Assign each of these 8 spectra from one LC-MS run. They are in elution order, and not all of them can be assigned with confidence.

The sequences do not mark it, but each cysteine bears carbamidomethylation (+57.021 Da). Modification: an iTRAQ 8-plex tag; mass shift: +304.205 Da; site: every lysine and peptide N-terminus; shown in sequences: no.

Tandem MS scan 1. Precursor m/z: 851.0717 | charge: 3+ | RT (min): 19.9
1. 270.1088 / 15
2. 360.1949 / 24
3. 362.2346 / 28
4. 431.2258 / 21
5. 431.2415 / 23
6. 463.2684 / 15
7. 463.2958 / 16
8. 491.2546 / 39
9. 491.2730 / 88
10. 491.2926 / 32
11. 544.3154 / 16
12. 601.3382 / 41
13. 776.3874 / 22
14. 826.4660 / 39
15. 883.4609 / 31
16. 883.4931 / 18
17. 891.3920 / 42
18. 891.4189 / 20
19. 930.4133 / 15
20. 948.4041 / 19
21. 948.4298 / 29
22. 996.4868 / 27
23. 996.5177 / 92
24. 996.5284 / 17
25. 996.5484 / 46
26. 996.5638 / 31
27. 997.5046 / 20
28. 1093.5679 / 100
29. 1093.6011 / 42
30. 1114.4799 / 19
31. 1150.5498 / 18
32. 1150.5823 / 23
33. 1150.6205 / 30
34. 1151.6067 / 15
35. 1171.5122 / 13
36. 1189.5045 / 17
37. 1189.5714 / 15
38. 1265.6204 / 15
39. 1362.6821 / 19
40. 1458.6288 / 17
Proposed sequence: unidentified

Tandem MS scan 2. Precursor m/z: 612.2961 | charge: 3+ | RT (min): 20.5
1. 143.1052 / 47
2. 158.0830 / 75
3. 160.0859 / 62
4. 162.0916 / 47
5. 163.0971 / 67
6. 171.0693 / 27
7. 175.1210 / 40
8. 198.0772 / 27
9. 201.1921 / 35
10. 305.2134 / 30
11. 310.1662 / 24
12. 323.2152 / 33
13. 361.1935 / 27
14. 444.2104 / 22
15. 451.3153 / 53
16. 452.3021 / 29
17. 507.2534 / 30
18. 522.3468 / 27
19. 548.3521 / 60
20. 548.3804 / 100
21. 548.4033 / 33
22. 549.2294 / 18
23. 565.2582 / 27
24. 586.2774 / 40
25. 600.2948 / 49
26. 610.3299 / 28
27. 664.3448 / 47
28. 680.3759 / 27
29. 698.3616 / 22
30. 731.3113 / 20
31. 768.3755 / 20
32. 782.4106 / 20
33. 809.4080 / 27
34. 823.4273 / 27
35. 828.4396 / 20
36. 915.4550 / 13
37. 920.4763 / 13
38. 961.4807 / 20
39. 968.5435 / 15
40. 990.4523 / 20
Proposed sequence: unassigned

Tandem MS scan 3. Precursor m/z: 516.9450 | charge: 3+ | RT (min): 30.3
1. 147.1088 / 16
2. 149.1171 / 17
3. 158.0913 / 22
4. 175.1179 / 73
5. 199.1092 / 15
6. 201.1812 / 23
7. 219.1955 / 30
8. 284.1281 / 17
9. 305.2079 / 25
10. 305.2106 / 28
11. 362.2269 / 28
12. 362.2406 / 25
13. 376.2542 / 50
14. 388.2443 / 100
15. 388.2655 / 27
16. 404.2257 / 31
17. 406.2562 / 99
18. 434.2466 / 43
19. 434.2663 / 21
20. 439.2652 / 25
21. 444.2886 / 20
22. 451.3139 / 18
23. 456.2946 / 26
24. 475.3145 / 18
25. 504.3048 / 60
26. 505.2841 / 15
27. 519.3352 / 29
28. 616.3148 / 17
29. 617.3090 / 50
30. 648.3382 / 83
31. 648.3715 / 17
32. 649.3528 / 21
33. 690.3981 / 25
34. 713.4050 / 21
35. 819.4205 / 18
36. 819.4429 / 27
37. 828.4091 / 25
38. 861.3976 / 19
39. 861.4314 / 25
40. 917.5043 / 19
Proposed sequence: no peptide assigned

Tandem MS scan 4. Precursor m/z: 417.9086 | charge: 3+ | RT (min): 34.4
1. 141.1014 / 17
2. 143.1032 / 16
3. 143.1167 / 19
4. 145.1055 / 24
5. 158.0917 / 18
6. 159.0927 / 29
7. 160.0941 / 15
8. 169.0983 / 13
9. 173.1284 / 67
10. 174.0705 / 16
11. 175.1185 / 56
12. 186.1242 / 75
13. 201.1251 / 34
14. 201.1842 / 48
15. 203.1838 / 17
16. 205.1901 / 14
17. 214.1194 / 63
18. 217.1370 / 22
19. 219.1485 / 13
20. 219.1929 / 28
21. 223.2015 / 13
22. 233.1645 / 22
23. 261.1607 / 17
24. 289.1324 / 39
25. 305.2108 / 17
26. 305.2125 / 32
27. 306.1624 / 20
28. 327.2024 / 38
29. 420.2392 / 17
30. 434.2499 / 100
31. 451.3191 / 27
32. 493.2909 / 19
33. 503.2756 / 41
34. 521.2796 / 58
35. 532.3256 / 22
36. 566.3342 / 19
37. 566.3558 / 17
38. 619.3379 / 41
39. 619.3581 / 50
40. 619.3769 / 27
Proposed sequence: QTVSIFPR
ID confidence: outside chance
Explained peaks: y1 at 175.1185, y5 at 619.3581, tag ion at 305.2125, y4 at 532.3256, y1-NH3 at 158.0917

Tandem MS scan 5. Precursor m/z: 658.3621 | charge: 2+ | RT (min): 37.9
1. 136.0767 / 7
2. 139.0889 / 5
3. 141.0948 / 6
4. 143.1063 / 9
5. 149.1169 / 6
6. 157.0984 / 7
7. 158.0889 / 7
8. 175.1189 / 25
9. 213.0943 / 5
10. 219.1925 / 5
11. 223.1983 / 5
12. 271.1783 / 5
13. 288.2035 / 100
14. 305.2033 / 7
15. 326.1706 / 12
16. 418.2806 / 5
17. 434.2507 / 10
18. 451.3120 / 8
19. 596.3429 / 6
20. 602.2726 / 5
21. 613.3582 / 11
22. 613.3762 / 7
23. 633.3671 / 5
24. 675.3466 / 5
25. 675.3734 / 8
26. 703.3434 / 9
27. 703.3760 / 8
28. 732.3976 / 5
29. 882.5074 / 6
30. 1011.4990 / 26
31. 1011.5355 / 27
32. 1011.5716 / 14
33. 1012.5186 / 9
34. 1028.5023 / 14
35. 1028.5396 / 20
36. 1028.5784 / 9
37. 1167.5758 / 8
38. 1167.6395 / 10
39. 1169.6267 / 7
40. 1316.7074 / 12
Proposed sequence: EDGPLPDLR
ID confidence: uncertain
Explained peaks: y2 at 288.2035, y1 at 175.1189, b7 at 1028.5023, y5 at 613.3582, b1 at 434.2507, b4 at 703.3434, y1-NH3 at 158.0889, y5-NH3 at 596.3429, y2-NH3 at 271.1783

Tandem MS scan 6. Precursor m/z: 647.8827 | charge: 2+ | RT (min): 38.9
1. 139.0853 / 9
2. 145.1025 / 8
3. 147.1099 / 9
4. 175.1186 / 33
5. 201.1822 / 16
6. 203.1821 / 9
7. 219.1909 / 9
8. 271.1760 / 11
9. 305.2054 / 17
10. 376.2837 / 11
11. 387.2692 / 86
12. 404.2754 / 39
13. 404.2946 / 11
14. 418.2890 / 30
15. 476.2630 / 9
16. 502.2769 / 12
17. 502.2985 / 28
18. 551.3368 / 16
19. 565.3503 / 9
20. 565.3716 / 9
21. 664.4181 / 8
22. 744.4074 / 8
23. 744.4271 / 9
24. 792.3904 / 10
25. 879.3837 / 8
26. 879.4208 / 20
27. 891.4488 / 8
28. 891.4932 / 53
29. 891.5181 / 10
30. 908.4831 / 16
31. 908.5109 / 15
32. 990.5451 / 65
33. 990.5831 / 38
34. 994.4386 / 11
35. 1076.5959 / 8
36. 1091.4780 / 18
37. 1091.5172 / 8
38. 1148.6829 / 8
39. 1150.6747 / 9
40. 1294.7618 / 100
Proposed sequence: unassigned

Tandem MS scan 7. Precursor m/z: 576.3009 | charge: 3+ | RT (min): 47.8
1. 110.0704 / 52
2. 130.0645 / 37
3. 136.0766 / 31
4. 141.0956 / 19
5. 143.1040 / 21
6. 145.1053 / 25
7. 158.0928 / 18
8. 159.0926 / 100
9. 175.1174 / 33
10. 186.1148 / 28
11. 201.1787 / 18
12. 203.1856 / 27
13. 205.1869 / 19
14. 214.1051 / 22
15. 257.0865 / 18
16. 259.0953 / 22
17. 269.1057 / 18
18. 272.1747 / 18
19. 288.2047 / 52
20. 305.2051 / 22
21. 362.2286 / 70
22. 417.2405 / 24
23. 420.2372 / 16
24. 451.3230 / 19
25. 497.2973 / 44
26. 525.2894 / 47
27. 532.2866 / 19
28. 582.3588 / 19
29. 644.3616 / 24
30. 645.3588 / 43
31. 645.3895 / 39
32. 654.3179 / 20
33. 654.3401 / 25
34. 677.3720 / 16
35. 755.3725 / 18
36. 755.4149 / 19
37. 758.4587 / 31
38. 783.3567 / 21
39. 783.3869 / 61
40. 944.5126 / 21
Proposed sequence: no confident match

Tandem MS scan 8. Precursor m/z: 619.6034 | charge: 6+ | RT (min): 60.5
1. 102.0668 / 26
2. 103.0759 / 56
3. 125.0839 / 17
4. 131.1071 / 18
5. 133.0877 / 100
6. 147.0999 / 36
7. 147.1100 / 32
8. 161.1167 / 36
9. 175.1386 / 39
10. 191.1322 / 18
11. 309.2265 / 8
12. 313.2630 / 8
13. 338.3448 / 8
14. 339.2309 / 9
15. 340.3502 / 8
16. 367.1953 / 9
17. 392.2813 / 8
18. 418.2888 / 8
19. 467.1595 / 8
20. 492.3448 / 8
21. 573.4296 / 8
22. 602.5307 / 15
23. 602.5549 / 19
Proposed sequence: no peptide assigned

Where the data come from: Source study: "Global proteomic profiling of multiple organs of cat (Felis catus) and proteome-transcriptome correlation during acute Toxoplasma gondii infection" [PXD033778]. Taxon: Felis catus. For digestion, trypsin was used. Data acquired on TripleTOF 5600.